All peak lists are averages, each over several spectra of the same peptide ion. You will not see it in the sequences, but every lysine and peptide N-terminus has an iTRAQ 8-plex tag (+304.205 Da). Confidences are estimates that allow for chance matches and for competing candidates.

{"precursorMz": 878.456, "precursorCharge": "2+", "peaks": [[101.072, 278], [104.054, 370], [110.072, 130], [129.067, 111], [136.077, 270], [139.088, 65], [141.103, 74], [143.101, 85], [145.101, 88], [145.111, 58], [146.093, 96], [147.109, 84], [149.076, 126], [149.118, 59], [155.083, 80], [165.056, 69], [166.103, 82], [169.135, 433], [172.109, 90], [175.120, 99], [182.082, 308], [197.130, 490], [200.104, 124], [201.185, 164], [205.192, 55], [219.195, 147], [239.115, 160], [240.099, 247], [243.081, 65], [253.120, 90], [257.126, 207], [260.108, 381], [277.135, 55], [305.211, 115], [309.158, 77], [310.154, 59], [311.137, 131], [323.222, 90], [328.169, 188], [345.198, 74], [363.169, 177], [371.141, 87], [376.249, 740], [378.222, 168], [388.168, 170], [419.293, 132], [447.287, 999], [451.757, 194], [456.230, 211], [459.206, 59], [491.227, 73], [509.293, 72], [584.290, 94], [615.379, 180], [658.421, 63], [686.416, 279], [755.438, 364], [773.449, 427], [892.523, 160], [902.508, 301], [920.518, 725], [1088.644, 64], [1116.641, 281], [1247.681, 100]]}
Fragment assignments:
  182.082 y1
  253.120 y2
  376.249 b1
  447.287 b2
  615.379 b4
  686.416 b5
  773.449 b6
  920.518 b7
  1116.641 b9
  1247.681 b10
  363.169 y3-18
  491.227 y4-18
  755.438 b6-18
  902.508 b7-18
  419.293 a2
  658.421 a5
  892.523 a7
  1088.644 a9
  169.135 PV-28 internal
  172.109 QA-28 internal
  197.130 PV internal
  200.104 QA internal
  257.126 QQ internal
  260.108 MQ internal
  328.169 PVM internal
  388.168 MQQ internal
  456.230 PVMQ internal
  459.206 MQQA internal
  584.290 PVMQQ internal
  101.072 Q immonium
  104.054 M immonium
  136.077 Y immonium
  305.211 cleaved tag
Putative peptide: AAPAASFPVMQQAY [high, 99%]
Modifications: only the fixed ones; Formula: C73[13C]7H122N19[15N]O22S; Protein match: Biotin carboxyl carrier protein of acetyl-CoA carboxylase (accB, P0ABD8); Protein positions: 35-48

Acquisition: The sample originates from Escherichia coli. Fragmentation was carried out by HCD.